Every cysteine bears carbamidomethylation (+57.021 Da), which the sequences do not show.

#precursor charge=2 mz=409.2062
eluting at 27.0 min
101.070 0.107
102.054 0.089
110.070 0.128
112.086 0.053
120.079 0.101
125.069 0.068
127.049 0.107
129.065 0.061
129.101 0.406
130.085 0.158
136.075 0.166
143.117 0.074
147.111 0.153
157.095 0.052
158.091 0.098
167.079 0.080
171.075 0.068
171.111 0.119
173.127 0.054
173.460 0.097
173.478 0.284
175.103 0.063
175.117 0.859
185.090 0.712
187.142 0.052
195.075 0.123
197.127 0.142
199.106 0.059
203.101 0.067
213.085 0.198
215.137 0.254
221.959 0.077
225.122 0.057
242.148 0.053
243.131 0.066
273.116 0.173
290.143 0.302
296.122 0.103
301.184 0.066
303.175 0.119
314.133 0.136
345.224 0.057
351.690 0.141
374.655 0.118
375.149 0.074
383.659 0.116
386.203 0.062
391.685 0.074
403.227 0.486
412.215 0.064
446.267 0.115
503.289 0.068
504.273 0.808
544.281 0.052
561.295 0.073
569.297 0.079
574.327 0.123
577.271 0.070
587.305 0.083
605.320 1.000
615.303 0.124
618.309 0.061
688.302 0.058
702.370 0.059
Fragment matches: [(112.086, "Imm-R-17"), (158.091, "y1-17"), (171.111, "PT-28 internal"), (175.117, "y1"), (185.090, "a2"), (187.142, "TI-28 internal"), (195.075, "b2-18"), (197.127, "TI-18 internal"), (199.106, "PT internal"), (203.101, "TT internal"), (213.085, "b2"), (215.137, "TI internal"), (273.116, "y2-17"), (290.143, "y2"), (296.122, "b3-18"), (314.133, "b3"), (351.690, "y6^2"), (386.203, "y3-17"), (403.227, "y3"), (504.273, "y4"), (587.305, "y5-18"), (605.320, "y5"), (702.370, "y6")]
Sequence: DPTTIDR (near certain)
Theoretical neutral mass: 816.3977 Da | Error: +0.1 ppm | Intensity explained: 60% | Bond coverage: 6 of 6 | Protein match: Protein S100 (H4Q32_006418, A0ABQ8LQZ5) | Position in protein: 51-57 | Protein's organism: Labeo rohita | Observed mass: 816.398 Da | Order not shown by the fragments: none

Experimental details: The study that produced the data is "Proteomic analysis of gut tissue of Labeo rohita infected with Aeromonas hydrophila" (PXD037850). Sample: Labeo rohita. Recorded for this sample: material: intestine tissue; treatment: vehicle (PBS injection); time: 48 hours post infection. Cleaved with trypsin. Setup: Orbitrap Fusion, HCD.